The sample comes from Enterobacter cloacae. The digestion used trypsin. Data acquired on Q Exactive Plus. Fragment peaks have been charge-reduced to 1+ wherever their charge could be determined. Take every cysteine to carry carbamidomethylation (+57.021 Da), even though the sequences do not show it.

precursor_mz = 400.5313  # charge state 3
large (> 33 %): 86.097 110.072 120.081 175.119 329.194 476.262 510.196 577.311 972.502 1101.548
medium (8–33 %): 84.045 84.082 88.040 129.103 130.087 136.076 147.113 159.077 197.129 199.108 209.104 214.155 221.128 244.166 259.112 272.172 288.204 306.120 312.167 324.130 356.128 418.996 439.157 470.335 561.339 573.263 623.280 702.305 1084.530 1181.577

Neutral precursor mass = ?
1198.572 Da, found by subtracting 1.00728 from the m/z and multiplying the difference by 3.

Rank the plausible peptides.
HADN[+0.9840]ALTFGPR
Est. probability: 0.99

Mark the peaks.
imm. L/I at 86.097 | imm. D at 88.040 | imm. H at 110.072 | imm. F at 120.081 | y1 at 175.119 | b2 at 209.104 | y2 at 272.172 | b3-H2O at 306.120 | y3-NH3 at 312.167 | b3 at 324.130 | y3 at 329.194 | b4 at 439.157 | y4 at 476.262 | b5 at 510.196 | y5 at 577.311 | b6 at 623.280

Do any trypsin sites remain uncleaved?
Zero missed sites.

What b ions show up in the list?
b2, b3, b4, b5 and b6.